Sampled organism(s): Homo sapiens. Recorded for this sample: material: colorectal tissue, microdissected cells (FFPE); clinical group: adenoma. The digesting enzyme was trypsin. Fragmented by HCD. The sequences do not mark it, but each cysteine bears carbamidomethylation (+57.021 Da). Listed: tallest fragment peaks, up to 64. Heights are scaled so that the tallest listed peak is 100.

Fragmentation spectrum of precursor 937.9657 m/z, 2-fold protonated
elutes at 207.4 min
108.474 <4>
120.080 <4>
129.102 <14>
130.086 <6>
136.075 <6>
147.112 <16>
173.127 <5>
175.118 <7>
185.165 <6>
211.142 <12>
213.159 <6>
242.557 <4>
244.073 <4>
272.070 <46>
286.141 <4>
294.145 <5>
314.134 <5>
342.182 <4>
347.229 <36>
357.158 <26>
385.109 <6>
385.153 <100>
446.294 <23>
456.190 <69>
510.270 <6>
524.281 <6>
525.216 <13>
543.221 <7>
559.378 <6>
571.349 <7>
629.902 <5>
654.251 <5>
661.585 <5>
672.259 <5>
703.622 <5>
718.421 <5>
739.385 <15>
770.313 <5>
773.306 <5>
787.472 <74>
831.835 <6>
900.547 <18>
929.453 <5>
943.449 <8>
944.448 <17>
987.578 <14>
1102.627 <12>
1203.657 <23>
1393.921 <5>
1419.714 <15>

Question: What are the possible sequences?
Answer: [-17.0265]-QCIASETDSLPMIVSIK
Match probability: 99%
Alternative assignments: none close

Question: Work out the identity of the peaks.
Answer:
385.15	b3
787.47	y7
456.19	b4
272.07	b2
347.23	y3
357.16	a3
446.29	y4
1203.66	y11
900.55	y8
147.11	y1
1419.71	y13
129.10	y1-H2O
987.58	y9
525.22	b5-H2O
1102.63	y10
211.14	internal LP
543.22	b5
130.09	y1-NH3
559.38	y5
185.17	internal IV-CO
213.16	internal IV
773.31	b7
672.26	b6
929.45	precursor-NH3 2+
654.25	b6-H2O
244.07	a2
342.18	internal LPM

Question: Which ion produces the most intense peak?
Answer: m/z 385.153 corresponds to b3, i.e. the first 3 residues (QCI), charge 1+.

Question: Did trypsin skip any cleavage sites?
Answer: No missed cleavages.